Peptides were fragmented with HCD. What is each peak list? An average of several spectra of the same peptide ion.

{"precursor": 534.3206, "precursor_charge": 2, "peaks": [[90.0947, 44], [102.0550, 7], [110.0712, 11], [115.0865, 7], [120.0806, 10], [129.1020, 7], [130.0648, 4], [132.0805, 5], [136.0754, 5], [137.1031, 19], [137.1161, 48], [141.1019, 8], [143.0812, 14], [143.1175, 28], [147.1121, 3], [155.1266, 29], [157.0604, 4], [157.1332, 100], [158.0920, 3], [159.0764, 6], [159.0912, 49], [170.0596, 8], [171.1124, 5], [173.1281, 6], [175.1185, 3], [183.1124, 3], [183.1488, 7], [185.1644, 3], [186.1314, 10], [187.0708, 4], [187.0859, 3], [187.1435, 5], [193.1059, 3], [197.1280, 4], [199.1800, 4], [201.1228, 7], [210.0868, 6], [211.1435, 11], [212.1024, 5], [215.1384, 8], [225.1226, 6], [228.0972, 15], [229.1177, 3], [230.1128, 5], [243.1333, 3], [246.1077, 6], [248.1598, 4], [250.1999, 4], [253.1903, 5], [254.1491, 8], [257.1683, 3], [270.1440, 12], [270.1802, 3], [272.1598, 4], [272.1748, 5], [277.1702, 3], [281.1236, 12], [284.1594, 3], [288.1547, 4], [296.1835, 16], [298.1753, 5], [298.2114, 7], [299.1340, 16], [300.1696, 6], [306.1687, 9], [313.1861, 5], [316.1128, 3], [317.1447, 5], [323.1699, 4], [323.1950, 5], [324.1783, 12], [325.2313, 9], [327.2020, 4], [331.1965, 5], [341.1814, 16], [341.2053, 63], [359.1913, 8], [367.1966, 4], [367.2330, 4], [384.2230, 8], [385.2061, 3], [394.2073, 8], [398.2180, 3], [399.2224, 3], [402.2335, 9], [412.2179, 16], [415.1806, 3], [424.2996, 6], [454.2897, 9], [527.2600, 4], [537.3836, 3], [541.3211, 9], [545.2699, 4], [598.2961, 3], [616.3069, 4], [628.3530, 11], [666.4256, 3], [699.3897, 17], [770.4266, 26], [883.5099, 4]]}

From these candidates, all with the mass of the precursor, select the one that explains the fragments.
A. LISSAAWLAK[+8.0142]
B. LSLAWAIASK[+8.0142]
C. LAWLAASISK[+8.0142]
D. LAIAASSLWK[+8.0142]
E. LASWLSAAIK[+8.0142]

Which one? D, LAIAASSLWK[+8.0142]. The b and y ion matches total 1 for A, 3 for B, 3 for C, 9 for D and 3 for E.

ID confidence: almost certain, 99%
What each peak is: a2 (157.1332) | y2 (341.2053) | imm(W) (159.0912) | y1-H2O (137.1161) | y1 (155.1266) | y7 (770.4266) | y6 (699.3897) | internal ASS-H2O (228.0972) | internal SSL-H2O (270.1440) | y2-NH3 (324.1783) | y5 (628.3530) | y5-NH3²⁺ (306.1687) | y3 (454.2897) | y4 (541.3211) | internal ASSL (359.1913) | b3 (298.2114) | internal ASS (246.1077) | internal AAS-H2O (212.1024) | y2-H2O (323.1950) | internal AAS (230.1128) | internal AASS (317.1447) | y8 (883.5099) | internal SSL (288.1547) | internal AIAA (327.2020)